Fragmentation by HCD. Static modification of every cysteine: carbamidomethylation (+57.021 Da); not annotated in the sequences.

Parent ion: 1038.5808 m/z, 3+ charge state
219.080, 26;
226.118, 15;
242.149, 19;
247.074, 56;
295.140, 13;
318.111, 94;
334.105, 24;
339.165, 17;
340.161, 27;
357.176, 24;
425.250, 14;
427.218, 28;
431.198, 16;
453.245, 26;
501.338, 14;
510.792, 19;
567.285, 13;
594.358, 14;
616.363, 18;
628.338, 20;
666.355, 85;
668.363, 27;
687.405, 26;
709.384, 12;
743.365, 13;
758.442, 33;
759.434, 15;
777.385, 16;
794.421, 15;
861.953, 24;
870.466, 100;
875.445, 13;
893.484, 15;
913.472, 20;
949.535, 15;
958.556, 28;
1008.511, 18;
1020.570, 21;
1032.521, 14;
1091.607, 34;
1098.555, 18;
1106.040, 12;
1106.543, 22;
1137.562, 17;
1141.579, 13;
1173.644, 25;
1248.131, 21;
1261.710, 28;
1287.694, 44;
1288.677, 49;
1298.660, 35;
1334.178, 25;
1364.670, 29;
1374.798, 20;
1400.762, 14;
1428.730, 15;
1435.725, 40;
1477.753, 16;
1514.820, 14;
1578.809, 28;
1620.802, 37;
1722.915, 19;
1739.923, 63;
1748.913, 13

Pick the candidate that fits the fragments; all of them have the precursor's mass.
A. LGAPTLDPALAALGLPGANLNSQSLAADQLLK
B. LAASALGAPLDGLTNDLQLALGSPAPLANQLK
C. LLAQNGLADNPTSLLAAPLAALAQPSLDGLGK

Which one? A, LGAPTLDPALAALGLPGANLNSQSLAADQLLK.

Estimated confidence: 99%
Fragment annotation:
501.34 → y4
616.36 → y5
687.41 → y6
758.44 → y7
958.56 → y9
1173.64 → y11
1287.69 → y12
1400.76 → y13
1514.82 → y14
1739.92 → y17
870.47 → y17++
242.15 → b3
668.36 → b7
949.54 → b10
1020.57 → b11
1091.61 → b12
1261.71 → b14
1374.80 → b15
1722.92 → y17-NH3
861.95 → y17-NH3++
226.12 → int(GAP)
340.16 → int(PGAN)
357.18 → int(DQL)
427.22 → int(PTLD)
453.25 → int(PGANL)
567.29 → int(PGANLN)